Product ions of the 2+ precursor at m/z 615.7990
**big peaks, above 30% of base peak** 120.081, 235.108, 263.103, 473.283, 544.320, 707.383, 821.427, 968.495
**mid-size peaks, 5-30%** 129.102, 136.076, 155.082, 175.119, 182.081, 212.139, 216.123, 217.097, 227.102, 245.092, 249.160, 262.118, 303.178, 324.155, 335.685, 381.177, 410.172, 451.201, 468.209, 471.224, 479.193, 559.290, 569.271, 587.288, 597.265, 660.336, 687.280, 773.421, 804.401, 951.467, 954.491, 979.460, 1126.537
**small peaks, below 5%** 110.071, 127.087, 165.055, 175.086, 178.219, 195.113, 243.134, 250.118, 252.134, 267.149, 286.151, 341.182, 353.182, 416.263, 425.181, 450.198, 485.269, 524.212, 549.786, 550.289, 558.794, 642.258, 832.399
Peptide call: DFFNYAGLQR
How sure: 99%
Calculated monoisotopic mass: 1229.5829 Da | Error: +0.4 ppm | Bonds covered: 8 of 9 | Protein match: Beta-glucuronidase (GUSB, P08236) | Location: 207-216 | Species: Homo sapiens | Precursor neutral mass: 1229.583 Da | Order not fixed by the main ion series: D1-F2
Peaks accounted for: 120.081 -> imm. F, 136.076 -> imm. Y, 175.119 -> y1, 235.108 -> a2, 245.092 -> b2-18, 262.118 -> FN internal, 263.103 -> b2, 286.151 -> y2-17, 303.178 -> y2, 410.172 -> b3, 416.263 -> y3, 425.181 -> FNY internal, 473.283 -> y4, 524.212 -> b4, 544.320 -> y5, 687.280 -> b5, 707.383 -> y6, 804.401 -> y7-17, 821.427 -> y7, 951.467 -> y8-17, 968.495 -> y8

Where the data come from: Taxonomy: Homo sapiens. Conditions of this sample: extract: HLA-I bound peptides (immunoprecipitation). Proteolytic digestion was not part of the sample preparation. Data were collected with HCD fragmentation on Orbitrap Fusion Lumos.